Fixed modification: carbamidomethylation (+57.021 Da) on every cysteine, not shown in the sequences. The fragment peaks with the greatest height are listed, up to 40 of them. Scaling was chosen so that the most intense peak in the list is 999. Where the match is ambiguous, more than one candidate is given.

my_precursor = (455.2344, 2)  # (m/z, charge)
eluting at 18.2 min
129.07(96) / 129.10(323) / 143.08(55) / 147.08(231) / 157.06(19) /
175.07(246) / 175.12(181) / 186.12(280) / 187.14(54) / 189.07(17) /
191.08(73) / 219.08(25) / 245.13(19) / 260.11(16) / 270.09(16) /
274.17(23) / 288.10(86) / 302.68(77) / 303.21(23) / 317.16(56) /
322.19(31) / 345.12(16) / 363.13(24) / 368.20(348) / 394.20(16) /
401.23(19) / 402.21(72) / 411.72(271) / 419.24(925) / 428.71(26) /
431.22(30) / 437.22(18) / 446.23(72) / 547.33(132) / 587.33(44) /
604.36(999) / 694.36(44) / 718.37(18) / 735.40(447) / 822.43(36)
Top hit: SSMGKPFR (99%)
Modified residues: none; Formula: C39H64N12O11S; Monoisotopic mass: 908.4538 Da; Cleavages seen: 7 of 7; Protein's organism: Phaffia rhodozyma; Measured neutral mass: 908.454 Da; Residues the ladder does not order: none
Annotated peaks:
a2 147.08
b2-H2O 157.06
b2 175.07
y1 175.12
internal-GK 186.12
internal-MG 189.07
internal-SM-CO 191.08
internal-SM 219.08
internal-PF 245.13
y4++ 274.17
b3-H2O 288.10
y5++ 302.68
internal-MGK 317.16
y2 322.19
b4-H2O 345.12
b4 363.13
y6++ 368.20
y3-H2O 401.23
y3-NH3 402.21
y7++ 411.72
y3 419.24
precursor-H2O++ 446.23
y4 547.33
y5-NH3 587.33
y5 604.36
y6-NH3 718.37
y6 735.40
y7 822.43

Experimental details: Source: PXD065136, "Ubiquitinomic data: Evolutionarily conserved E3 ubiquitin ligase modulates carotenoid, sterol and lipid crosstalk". The sample analysed here came from Phaffia rhodozyma. The study asks how the E3 ubiquitin ligase PTR1 regulates carotenoid, sterol and lipid metabolism in the astaxanthin-producing yeast Xanthophyllomyces dendrorhous. Ubiquitinated peptides from wild-type strain CBS 6938 cells were compared with those from a PTR1-disrupted mutant. Sample conditions: strain: CBS 6938; genotype: wild type; material: cells; time: 12 h culture; extract: K-ε-GG ubiquitin remnant peptide enrichment. Digested with trypsin. Data were collected with HCD fragmentation on Q Exactive HF-X.